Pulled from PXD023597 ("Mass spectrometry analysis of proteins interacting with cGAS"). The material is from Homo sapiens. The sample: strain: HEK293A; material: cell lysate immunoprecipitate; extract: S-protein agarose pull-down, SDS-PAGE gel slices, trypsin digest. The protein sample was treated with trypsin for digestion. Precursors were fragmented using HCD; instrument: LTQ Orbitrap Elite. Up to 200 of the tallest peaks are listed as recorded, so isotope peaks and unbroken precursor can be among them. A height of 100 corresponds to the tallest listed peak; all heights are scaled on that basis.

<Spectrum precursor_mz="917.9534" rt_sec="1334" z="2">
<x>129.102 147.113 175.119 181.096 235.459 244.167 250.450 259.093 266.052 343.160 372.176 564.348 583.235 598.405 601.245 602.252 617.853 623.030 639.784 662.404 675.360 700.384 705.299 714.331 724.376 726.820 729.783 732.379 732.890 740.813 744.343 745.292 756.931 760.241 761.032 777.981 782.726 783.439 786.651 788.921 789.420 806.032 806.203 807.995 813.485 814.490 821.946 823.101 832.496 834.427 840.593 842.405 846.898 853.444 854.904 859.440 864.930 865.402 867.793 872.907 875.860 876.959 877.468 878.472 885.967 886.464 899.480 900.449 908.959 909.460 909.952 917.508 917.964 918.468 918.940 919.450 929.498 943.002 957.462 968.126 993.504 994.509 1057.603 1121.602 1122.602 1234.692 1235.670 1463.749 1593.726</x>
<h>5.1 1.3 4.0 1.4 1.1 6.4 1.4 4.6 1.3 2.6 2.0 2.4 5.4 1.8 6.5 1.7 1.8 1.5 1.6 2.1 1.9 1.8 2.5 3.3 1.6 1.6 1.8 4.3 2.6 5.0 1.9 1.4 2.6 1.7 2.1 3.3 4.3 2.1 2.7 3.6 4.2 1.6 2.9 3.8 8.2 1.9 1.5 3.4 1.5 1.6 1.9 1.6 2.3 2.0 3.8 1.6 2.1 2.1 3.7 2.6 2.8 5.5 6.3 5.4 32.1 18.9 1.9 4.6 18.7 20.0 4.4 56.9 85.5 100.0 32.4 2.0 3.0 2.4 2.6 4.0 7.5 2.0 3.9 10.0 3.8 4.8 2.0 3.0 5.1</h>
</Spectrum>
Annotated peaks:
175.119,y1
259.093,b2
343.160,int IND
372.176,b3
583.235,b5-H2O
598.405,y5-CH4SO
601.245,b5
602.252,b5 iso1
617.853,y10²⁺
662.404,y5
675.360,y11²⁺
700.384,y12-CH4SO²⁺
714.331,b6
732.379,y12²⁺
788.921,y13²⁺
789.420,y13²⁺ iso1
853.444,y14²⁺
885.967,precursor-CH4SO²⁺
886.464,precursor-CH4SO²⁺ iso1
908.959,precursor-H2O²⁺
909.460,precursor-H2O²⁺ iso1
917.964,precursor²⁺
918.468,precursor²⁺ iso1
957.462,b8
993.504,y8
994.509,y8 iso1
1057.603,y9-CH4SO
1121.602,y9
1122.602,y9 iso1
1234.692,y10
1463.749,y12
ID: EEINDIKDTDVIM(+15.99)KR 90%
Formula: C76H131N21O29S; Theoretical neutral mass: 1833.9142 Da; Precursor mass error: -12.0 ppm; Share of listed intensity explained: 60%; Bond coverage: 10 of 14; Source protein: Cyclic GMP-AMP synthase (CGAS, Q8N884); Precursor neutral mass: 1833.892 Da